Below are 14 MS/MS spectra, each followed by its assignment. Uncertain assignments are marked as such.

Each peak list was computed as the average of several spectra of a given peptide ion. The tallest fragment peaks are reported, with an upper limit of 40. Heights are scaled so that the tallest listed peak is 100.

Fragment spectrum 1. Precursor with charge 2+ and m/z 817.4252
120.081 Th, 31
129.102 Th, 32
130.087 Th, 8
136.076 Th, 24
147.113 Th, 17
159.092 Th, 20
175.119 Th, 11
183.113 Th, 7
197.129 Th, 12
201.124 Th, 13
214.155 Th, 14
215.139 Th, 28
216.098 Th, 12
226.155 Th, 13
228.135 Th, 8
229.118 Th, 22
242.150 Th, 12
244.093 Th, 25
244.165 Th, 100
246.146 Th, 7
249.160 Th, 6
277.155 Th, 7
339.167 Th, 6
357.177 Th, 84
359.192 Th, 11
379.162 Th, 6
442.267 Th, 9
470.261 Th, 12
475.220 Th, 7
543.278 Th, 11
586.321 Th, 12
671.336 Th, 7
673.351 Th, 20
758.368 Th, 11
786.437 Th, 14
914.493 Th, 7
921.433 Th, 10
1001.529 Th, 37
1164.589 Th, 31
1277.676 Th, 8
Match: LDQLYSQLSNLDPK
Estimated probability: 99%
Could also be: none
From protein: Outer membrane protein A (ompA, P0A910)
Marked peaks:
- y2, 244.17
- b3, 357.18
- y9, 1001.53
- y1-H2O, 129.10
- y10, 1164.59
- DQ internal, 244.09
- Imm-Y, 136.08
- b2, 229.12
- y6, 673.35
- y1, 147.11
- y7, 786.44
- QL-CO internal, 214.16
- y2-H2O, 226.16
- a2, 201.12
- b4, 470.26
- y5, 586.32
- SQ internal, 216.10
- QL internal, 242.15
- y3, 359.19
- a4, 442.27
- NL internal, 228.14
- y11, 1277.68
- y1-NH3, 130.09
- y8, 914.49
- LY internal, 277.16
- b3-H2O, 339.17
- LY-CO internal, 249.16
- YSQ internal, 379.16

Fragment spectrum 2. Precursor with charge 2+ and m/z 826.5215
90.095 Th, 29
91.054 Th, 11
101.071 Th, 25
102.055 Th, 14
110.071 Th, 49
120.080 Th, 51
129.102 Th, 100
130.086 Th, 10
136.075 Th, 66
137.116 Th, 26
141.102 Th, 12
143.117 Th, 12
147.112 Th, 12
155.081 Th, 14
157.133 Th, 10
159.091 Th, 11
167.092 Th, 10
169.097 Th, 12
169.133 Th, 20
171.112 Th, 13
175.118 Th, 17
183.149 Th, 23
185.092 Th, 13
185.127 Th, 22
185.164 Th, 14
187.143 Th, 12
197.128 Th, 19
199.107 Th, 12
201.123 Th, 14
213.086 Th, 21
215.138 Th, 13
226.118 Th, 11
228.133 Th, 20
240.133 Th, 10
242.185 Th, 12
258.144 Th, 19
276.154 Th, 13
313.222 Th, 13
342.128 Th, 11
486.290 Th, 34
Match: LKALGASSILVLPIEK
Estimated probability: 90%
Could also be: none
From protein: ATP phosphoribosyltransferase (hisG, P60757)
Marked peaks:
- y1-H2O, 129.10
- y4, 486.29
- y2-H2O, 258.14
- Imm-E, 102.06
- y2, 276.15
- b3, 313.22
- y1, 147.11
- b2, 242.19
- y1-NH3, 130.09

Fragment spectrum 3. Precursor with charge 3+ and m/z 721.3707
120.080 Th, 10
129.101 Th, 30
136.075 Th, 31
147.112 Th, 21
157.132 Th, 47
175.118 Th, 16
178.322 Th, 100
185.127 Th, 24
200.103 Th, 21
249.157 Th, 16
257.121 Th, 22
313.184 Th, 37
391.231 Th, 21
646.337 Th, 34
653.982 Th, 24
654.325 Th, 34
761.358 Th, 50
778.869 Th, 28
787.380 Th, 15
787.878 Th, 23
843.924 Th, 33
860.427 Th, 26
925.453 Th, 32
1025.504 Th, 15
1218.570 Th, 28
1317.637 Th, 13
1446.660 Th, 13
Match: LAQYIQQVDDKVN(+0.98)QELEK
Estimated probability: 99%
Could also be: none
From protein: Chain length determinant protein (wzzB, P76372)
Marked peaks:
- y6, 761.36
- a2, 157.13
- b3, 313.18
- y5, 646.34
- y14++, 843.92
- y15++, 925.45
- Imm-Y, 136.08
- y1-H2O, 129.10
- y13-NH3++, 778.87
- y10, 1218.57
- y7, 860.43
- b2, 185.13
- y13++ M+1, 787.88
- QQ internal, 257.12
- y1, 147.11
- AQ internal, 200.10
- y13++, 787.38
- y11, 1317.64

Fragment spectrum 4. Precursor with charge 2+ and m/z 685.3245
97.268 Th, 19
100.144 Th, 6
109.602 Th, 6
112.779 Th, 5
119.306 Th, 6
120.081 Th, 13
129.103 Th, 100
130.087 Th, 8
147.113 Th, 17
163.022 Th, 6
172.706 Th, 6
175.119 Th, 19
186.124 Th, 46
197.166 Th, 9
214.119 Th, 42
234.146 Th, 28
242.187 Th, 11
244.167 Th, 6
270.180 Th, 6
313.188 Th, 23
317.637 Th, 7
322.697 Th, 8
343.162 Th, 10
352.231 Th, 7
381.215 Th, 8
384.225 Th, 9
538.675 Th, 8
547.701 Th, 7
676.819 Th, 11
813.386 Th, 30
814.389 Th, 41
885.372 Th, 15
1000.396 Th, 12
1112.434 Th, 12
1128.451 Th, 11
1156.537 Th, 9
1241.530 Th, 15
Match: KLQDENTC(+57.02)FSK
Estimated probability: 99%
Could also be: none
From protein: HTH-type transcriptional regulator GadW (gadW, P63201)
Marked peaks:
- y1-H2O, 129.10
- y2, 234.15
- y1, 147.11
- y7, 885.37
- y10, 1241.53
- Imm-F, 120.08
- y8, 1000.40
- precursor-NH3++, 676.82
- y9, 1128.45
- b2, 242.19
- y3, 381.22
- y1-NH3, 130.09
- b3-H2O, 352.23

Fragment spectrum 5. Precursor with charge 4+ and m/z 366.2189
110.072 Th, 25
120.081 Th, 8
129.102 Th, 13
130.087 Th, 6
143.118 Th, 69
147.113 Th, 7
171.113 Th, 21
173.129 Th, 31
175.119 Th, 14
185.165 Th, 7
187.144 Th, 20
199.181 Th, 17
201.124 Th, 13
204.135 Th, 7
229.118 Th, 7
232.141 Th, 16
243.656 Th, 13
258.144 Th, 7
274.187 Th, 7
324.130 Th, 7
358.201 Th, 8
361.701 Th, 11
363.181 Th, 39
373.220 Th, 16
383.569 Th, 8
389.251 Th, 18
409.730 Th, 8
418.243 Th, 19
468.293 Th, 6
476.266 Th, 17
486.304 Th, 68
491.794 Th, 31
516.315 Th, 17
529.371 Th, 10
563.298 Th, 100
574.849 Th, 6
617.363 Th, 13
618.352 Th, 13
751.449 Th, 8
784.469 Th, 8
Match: LLDAHKGQLPTRL
Estimated probability: 90%
Could also be: none
From protein: Aconitate hydratase B (acnB, P36683)
Marked peaks:
- y4, 486.30
- Imm-H, 110.07
- y3, 389.25
- a2, 199.18
- y9-H2O++, 516.32
- y11++, 618.35
- y4++, 243.66
- y7, 784.47
- DAH internal, 324.13
- y4-H2O, 468.29

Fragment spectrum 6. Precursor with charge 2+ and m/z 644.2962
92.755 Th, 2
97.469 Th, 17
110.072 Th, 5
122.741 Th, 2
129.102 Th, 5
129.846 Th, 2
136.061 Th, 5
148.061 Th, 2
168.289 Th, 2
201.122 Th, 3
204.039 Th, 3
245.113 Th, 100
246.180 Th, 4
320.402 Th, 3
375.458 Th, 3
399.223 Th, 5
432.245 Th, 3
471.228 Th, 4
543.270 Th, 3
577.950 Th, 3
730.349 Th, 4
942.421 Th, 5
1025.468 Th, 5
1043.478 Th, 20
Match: KHFESTPDTPE
Estimated probability: 90%
Could also be: none
From protein: Aerobic respiration control protein ArcA (arcA, P0A9Q1)
Marked peaks:
- y2, 245.11
- b9, 1043.48
- b9-H2O, 1025.47
- b8, 942.42
- Imm-H, 110.07
- b6, 730.35
- y1, 148.06

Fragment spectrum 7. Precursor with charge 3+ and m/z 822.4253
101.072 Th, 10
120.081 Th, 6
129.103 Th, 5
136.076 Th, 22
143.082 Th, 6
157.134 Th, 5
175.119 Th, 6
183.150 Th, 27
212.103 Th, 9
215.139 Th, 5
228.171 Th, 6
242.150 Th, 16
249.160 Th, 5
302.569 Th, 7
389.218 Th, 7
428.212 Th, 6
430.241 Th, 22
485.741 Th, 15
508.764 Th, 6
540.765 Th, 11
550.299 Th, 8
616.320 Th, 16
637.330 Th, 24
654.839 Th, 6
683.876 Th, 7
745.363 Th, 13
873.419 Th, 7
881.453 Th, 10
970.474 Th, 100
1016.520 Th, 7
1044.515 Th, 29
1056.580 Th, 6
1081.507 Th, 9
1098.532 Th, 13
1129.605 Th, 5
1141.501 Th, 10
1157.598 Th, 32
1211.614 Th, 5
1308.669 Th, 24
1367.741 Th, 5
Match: LDLAHSPFYIPIQPQEWPASR
Estimated probability: 99%
Could also be: none
Marked peaks:
- y8, 970.47
- b10, 1157.60
- b9, 1044.52
- y11, 1308.67
- b6, 637.33
- y4, 430.24
- Imm-Y, 136.08
- y5, 616.32
- IQ internal, 242.15
- y8++, 485.74
- y9, 1098.53
- y6, 745.36
- y9-H2O++, 540.77
- b8, 881.45
- Imm-Q, 101.07
- y9-NH3, 1081.51
- b5, 550.30
- a9, 1016.52
- y7, 873.42
- Imm-F, 120.08
- y1, 175.12
- y11++, 654.84
- y7-H2O++, 428.21
- a10, 1129.61
- y10, 1211.61
- b12, 1367.74

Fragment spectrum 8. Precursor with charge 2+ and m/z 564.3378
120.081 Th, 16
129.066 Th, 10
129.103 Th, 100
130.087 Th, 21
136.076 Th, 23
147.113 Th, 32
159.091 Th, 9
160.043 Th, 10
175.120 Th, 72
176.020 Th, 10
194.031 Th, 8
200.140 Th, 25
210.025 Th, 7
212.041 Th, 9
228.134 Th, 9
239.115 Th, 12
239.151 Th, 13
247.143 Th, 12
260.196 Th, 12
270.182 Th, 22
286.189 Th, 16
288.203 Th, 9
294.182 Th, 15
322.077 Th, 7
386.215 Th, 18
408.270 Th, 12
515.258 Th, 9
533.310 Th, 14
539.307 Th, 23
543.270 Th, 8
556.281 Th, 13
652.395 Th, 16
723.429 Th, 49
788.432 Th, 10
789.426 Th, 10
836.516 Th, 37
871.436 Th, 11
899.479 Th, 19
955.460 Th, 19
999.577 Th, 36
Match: KYIALHNIR
Estimated probability: 99%
Could also be: none
From protein: L-threonine dehydratase biosynthetic IlvA (ilvA, P04968)
Marked peaks:
- y1, 175.12
- y6, 723.43
- y7, 836.52
- y8, 999.58
- y4, 539.31
- Imm-Y, 136.08
- y5, 652.40
- y2, 288.20

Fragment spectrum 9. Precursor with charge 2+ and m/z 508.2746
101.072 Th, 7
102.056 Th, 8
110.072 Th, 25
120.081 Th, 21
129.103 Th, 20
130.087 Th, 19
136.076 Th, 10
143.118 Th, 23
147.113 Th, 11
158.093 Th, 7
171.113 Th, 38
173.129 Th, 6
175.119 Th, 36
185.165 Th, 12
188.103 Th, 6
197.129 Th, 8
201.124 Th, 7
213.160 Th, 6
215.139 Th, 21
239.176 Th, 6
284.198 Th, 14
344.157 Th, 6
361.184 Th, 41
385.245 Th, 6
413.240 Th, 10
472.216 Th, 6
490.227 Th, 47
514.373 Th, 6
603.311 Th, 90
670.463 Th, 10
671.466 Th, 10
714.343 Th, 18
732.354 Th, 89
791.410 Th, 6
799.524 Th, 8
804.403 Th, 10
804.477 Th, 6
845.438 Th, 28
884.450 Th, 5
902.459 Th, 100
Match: LGLEIEGER
Estimated probability: 99%
Could also be: none
Marked peaks:
- y8, 902.46
- y5, 603.31
- y6, 732.35
- y4, 490.23
- y3, 361.18
- b2, 171.11
- y1, 175.12
- y7, 845.44
- a2, 143.12
- y6-H2O, 714.34
- b3, 284.20
- b4, 413.24
- Imm-E, 102.06
- y1-NH3, 158.09
- y3-NH3, 344.16
- a4, 385.25
- y4-H2O, 472.22
- y8-H2O, 884.45

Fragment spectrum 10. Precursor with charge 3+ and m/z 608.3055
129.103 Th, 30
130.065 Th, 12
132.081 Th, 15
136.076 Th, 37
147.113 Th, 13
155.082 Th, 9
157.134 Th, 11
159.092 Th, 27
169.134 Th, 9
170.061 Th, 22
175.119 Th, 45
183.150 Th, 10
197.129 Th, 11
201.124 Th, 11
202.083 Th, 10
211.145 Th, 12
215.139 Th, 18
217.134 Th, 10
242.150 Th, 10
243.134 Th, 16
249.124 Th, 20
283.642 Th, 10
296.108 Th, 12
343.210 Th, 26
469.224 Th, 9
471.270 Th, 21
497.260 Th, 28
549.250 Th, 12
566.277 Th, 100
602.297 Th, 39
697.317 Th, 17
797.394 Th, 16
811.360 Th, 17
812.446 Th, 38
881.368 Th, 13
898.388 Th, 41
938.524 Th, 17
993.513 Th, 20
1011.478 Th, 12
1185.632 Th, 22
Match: KYFYPLISNMPMYR
Estimated probability: 99%
Could also be: none
Marked peaks:
- y4, 566.28
- y1, 175.12
- y7, 898.39
- b4, 602.30
- Imm-Y, 136.08
- y5, 697.32
- y6, 811.36
- y7-NH3, 881.37
- y4-NH3, 549.25
- y8, 1011.48
- PL internal, 211.15
- IS internal, 201.12
- SN internal, 202.08
- PL-CO internal, 183.15
- y4++, 283.64
- y3, 469.22

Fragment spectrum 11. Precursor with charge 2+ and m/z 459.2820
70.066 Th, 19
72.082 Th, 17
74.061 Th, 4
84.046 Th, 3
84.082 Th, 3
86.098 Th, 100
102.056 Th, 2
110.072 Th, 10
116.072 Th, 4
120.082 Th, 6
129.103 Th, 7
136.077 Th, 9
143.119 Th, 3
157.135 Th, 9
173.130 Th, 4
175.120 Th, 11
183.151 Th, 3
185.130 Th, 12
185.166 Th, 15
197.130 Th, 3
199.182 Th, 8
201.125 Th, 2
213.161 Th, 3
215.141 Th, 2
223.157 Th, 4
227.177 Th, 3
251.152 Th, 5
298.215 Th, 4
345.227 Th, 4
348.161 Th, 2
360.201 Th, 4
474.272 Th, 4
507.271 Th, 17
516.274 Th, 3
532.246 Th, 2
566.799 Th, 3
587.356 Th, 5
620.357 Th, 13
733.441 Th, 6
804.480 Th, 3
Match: LAIIFANR
Estimated probability: 99%
Could also be: none
Marked peaks:
- Imm-L/I, 86.10
- y4, 507.27
- y5, 620.36
- b2, 185.13
- y1, 175.12
- a2, 157.14
- II-CO internal, 199.18
- y6, 733.44
- Imm-F, 120.08
- b3, 298.22
- y3, 360.20
- II internal, 227.18
- y7, 804.48

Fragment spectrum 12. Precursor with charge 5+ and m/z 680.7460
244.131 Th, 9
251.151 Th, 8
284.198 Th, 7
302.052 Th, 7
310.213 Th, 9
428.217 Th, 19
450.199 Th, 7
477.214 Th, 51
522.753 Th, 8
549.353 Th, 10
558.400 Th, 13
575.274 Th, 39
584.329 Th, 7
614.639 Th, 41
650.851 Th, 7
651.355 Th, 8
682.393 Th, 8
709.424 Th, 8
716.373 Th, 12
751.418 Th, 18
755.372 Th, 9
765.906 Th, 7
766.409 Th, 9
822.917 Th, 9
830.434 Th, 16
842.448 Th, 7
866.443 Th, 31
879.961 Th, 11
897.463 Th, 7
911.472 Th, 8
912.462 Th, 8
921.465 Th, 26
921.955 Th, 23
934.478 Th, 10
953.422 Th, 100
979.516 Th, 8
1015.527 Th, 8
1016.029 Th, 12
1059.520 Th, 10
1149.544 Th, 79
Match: LGIVKPWNSTWFAN(+0.98)TKEFADNLDSDFKVR
Estimated probability: 50%
Could also be: LGIVKPWNSTWFANTKEFADN(+0.98)LDSDFKVR [30%]; LGIVKPWN(+0.98)STWFANTKEFADNLDSDFKVR [10%]
From protein: Small ribosomal subunit protein uS3 (rpsC, P0A7V3)
Marked peaks for the first candidate:
- y7, 866.44
- y6, 751.42
- y18++, 1059.52
- y4, 549.35
- y6+++, 251.15
- y8, 979.52
- b3, 284.20
- y14++, 842.45

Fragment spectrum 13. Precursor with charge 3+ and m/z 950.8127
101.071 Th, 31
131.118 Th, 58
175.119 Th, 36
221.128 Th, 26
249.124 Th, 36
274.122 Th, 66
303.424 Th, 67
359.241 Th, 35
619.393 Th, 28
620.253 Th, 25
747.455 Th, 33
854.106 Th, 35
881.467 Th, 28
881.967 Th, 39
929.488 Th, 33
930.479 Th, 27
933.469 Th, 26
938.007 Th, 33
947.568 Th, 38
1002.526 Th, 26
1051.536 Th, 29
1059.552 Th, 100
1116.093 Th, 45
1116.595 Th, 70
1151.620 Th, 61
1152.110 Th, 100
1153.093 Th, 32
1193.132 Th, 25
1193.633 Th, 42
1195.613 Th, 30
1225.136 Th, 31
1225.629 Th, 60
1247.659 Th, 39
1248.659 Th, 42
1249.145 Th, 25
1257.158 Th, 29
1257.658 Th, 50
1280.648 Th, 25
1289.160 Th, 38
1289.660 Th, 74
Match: LC(+57.02)QM(+15.99)AINELRQETGNESLQFIAIR
Estimated probability: 99%
Could also be: none
Marked peaks:
- y18++, 1059.55
- y20++ M+1, 1152.11
- y22++ M+1, 1289.66
- y19++ M+1, 1116.60
- b2, 274.12
- y20++, 1151.62
- y21++ M+1, 1225.63
- y22-CH4SO++ M+1, 1257.66
- y19++, 1116.09
- y21-CH4SO++ M+1, 1193.63
- y15++ M+1, 881.97
- y8, 947.57
- y22++, 1289.16
- y1, 175.12
- y3, 359.24
- y16++, 938.01
- y16-NH3++, 929.49
- y6, 747.46
- y21++, 1225.14
- Imm-Q, 101.07
- y22-CH4SO++, 1257.16
- y15++, 881.47
- y5, 619.39
- y17++, 1002.53
- y22-NH3++, 1280.65
- b5, 620.25
- y21-CH4SO++, 1193.13

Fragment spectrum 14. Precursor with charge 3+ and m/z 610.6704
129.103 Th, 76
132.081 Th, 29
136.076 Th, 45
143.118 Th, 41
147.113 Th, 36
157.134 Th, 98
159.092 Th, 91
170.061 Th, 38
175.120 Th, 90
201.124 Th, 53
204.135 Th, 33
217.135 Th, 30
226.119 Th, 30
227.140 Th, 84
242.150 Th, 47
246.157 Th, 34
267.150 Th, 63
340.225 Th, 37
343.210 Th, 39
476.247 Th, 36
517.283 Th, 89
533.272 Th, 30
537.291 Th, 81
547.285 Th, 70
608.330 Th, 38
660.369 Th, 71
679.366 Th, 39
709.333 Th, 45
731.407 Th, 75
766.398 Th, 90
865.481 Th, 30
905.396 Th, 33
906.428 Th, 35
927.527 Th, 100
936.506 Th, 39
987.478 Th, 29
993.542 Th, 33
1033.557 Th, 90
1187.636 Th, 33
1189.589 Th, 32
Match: LDKTGGLTEALALATEAR
Estimated probability: 90%
Could also be: none
From protein: L-Ala-D/L-Glu epimerase (ycjG, P51981)
Marked peaks:
- y1, 175.12
- y7, 731.41
- y6, 660.37
- y5, 547.29
- a2, 201.12
- y4, 476.25
- y2, 246.16

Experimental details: Sample species: Escherichia coli. Frag. method: HCD.